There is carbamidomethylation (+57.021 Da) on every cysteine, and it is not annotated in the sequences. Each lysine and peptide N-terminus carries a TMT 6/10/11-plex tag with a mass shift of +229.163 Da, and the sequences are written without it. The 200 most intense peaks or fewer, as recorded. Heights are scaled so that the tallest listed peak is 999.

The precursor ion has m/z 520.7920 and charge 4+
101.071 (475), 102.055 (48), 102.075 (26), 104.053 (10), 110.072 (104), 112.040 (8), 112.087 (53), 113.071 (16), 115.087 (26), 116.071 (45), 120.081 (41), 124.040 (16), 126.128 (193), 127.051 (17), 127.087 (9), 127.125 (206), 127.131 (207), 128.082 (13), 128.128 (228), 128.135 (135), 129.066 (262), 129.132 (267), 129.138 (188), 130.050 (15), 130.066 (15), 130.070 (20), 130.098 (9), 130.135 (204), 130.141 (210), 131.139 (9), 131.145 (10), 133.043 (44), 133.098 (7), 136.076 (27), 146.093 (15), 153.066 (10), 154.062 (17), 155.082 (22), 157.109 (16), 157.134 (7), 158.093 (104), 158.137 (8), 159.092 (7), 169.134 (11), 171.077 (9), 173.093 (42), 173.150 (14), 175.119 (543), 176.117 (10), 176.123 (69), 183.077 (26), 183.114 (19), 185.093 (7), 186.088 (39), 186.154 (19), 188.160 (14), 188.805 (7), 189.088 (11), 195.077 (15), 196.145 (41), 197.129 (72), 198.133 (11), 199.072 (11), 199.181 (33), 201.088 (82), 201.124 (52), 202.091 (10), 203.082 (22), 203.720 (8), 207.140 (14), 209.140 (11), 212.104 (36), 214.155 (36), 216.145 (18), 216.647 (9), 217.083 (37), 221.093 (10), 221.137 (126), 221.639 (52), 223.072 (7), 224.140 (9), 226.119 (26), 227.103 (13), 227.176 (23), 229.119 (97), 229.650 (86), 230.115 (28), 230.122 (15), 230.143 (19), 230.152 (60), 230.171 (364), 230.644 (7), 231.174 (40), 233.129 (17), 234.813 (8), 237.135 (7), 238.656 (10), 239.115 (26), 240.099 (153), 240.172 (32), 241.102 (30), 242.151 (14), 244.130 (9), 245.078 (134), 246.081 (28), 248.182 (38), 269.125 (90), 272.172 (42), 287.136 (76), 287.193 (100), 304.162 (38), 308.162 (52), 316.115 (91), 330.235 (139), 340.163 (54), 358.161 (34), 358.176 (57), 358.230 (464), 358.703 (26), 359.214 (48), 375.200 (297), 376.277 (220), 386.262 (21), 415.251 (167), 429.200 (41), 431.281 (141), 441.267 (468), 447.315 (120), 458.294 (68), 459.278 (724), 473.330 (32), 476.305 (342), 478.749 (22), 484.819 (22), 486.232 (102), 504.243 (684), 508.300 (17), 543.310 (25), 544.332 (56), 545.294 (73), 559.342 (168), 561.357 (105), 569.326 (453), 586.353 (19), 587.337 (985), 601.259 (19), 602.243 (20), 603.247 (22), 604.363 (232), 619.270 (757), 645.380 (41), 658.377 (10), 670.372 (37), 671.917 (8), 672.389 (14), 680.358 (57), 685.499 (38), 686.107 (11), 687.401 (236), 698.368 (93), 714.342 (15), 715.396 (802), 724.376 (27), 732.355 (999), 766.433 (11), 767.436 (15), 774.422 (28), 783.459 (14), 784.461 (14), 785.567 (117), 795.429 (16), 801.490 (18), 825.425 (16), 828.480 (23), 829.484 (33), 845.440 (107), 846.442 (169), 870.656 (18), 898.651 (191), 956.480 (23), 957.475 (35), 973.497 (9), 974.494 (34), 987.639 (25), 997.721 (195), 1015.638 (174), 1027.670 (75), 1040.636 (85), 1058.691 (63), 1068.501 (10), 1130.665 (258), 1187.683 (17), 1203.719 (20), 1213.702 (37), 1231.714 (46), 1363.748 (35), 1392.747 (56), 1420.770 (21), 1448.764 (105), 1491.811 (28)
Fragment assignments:
y1 +K 376.28
y2 +A 447.32
y3 +N 561.36
b1 +E 359.21
b2 +W 545.29
b3 +L 658.38
b4 +K 1015.64
b5 +D 1130.67
b6 +T 1231.71
b8 +CG 1448.76
y3-NH3 544.33
y5-NH3 672.39
b6-H2O 1213.70
a4 987.64
a6 1203.72
a8 1420.77
immonium E 102.06
immonium C(cam) 133.04
immonium W 159.09
intact tag 230.17
tag reporter 126.13
tag reporter 127.13
tag reporter 127.13
tag reporter 128.13
tag reporter 128.14
tag reporter 129.13
tag reporter 129.14
tag reporter 130.14
tag reporter 130.14
tag reporter 131.14
tag reporter 131.15
intact tag iso1 231.17
Top hit: EWLKDTCGANAK
Match probability: 90%
Modified residues: only the fixed ones; Formula: C83[13C]12H153N20[15N]3O26S; Calculated mass: 2079.1391 Da; Precursor error: -0.1 ppm; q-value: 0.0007; Protein match: Barrier-to-autointegration factor (BANF1, O75531); Position in protein: 61-72; Protein's organism: Homo sapiens

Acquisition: The sample derives from Homo sapiens. Experimental condition: strain: iPSC line with NKX2-1 GFP and SFTPC tdTomato reporters; material: iPSC-derived alveolar epithelial type 2 cells; genotype: doxycycline-inducible KRAS G12D in AAVS1; extract: whole proteome; tmt mix: doxycycline vs vehicle. Proteins were digested with trypsin. The mass spectrometer was Q Exactive HF-X. The peak lists were processed by MaxQuant, which moves fragments of known charge to their 1+ m/z.